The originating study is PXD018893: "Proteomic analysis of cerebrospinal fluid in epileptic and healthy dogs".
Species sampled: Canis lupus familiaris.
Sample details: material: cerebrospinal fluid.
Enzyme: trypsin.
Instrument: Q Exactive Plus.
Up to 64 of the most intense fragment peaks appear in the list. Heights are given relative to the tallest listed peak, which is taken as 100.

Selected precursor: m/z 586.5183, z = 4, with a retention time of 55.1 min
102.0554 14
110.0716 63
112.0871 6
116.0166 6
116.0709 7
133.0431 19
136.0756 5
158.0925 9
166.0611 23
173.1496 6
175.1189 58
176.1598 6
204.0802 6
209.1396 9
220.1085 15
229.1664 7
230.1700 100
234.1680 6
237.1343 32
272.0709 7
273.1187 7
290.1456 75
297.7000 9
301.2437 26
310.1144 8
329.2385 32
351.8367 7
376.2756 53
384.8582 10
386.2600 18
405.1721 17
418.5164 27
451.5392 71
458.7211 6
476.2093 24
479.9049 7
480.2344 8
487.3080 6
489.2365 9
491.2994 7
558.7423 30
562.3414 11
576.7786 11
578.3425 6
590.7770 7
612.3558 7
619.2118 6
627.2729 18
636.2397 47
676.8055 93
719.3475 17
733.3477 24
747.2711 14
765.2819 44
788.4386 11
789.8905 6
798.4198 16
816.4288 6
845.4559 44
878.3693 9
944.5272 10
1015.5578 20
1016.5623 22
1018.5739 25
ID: VHK[+229.1629]EC[+57.0215]C[+57.0215]HGDLLEC[+57.0215]ADDR
Est. probability: 99%
Molecular formula: C91[13C]4H152N29[15N]O33S3
Theoretical neutral mass: 2342.0405 Da
Intensity explained: 59%
Neutral mass: 2342.044 Da
Order taken from the database: V1-H2, E4-H7, G8-D9
Marked peaks: 102.0554: imm. E, 110.0716: imm. H, 112.0871: imm. R-17, 133.0431: imm. C(cam), 158.0925: y1-17, 175.1189: y1, 209.1396: a2, 230.1700: tag ion, 237.1343: b2, 273.1187: y2-17, 290.1456: y2, 297.7000: b3^2+, 310.1144: y5-17^2+, 405.1721: y3, 451.5392: b9^3+, 476.2093: y4, 487.3080: internal K[+229.1629]E, 489.2365: b10^3+, 590.7770: b7^2+, 619.2118: y5-17, 636.2397: y5, 676.8055: b9^2+, 733.3477: b10^2+, 747.2711: y6-18, 765.2819: y6, 789.8905: b11^2+, 878.3693: y7